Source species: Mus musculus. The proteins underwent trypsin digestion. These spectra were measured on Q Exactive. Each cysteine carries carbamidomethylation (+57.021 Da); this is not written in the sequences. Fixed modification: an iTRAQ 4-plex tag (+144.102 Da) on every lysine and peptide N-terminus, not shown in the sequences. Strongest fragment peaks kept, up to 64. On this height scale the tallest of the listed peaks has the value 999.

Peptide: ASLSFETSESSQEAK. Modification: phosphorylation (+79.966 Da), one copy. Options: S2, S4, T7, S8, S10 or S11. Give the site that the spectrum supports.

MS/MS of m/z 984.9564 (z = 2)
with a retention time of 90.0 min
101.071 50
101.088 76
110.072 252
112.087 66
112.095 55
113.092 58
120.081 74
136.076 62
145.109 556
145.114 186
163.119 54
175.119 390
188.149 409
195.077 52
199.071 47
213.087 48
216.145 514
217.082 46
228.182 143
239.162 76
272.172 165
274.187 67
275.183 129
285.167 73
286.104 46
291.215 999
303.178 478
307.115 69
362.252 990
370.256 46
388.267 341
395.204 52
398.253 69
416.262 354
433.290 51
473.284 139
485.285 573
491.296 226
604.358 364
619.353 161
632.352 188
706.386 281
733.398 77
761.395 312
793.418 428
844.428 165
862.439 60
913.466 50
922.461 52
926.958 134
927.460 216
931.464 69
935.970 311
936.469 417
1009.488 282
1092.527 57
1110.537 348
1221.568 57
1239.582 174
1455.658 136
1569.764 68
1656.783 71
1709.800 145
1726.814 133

Modified at S4: ASLS[Phospho]FETSESSQEAK. b2 at 303.178 and b3 at 416.262 can be explained by S4 but not by S2. S4, not T7, is consistent with y9 at 1110.537 and y10 at 1239.582. Take y8 at 1009.488, y9 at 1110.537 and y10 at 1239.582: this evidence fits S4 and not S8.

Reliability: almost certain
Identified fragments:
- 291.22: y1 +K
- 362.25: y2 +A
- 491.30: y3 +E
- 619.35: y4 +Q
- 706.39: y5 +S
- 793.42: y6 +S
- 922.46: y7 +E
- 1009.49: y8 +S
- 1110.54: y9 +T
- 1239.58: y10 +E
- 216.15: b1 +A
- 303.18: b2 +S
- 416.26: b3 +L
- 274.19: y1-NH3
- 473.28: y3-H2O
- 1092.53: y9-H2O
- 1221.57: y10-H2O
- 1455.66: y12-H3PO4
- 285.17: b2-H2O
- 398.25: b3-H2O
- 485.29: b4-H3PO4
- 632.35: b5-H3PO4
- 761.40: b6-H3PO4
- 862.44: b7-H3PO4
- 188.15: a1
- 275.18: a2
- 388.27: a3
- 935.97: p-H3PO4²⁺
- 199.07: int(SE-H2O)
- 217.08: int(SE)
- 101.07: immonium Q
- 120.08: immonium F
- 145.11: whole tag
- 936.47: p-H3PO4²⁺+i